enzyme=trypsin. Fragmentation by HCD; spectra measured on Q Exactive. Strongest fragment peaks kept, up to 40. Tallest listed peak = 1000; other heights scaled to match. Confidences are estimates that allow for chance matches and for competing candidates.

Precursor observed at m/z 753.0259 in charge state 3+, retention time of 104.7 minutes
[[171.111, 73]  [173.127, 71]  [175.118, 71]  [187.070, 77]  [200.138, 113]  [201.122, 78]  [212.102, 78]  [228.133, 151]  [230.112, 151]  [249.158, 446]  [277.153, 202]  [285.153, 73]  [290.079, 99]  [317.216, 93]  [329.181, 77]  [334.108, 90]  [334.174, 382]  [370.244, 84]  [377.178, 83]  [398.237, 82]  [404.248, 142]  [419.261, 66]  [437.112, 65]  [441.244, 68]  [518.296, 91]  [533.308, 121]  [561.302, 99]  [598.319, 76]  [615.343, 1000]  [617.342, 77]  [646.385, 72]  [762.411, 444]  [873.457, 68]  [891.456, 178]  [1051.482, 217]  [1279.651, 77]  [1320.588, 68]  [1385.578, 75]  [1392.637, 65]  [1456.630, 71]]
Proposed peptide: IYGLGGIQAGEM[+15.9949]C[+57.0215]EFPNSGIK (high, 99%)
Mods: oxidation on M12 and carbamidomethylation on C13
Molecular formula: C98H153N25O32S2
Calculated monoisotopic mass: 2256.0555 Da
Precursor mass error: +0.2 ppm
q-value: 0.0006
Order taken from the database: I1-Y2, L4-G6, I7-M12, P16-N17, G19-K21
Peaks accounted for: y3 +GIK (317.216); y4 +S (404.248); y6 +PN (615.343); y7 +F (762.411); y8 +E (891.456); y9 +C[+57.0215] (1051.482); b2 +IY (277.153); b3 +G (334.174); b6 +LGG (561.302); y6-NH3 (598.319); y12-CH4SO (1320.588); a2 (249.158); a6 (533.308); internal-GL (171.111); internal-GE (187.070); internal-PN (212.102); internal-GLG (228.133); internal-GLGG (285.153); internal-C[+57.0215]E (290.079); internal-GEM[+15.9949] (334.108); internal-EM[+15.9949]C[+57.0215] (437.112)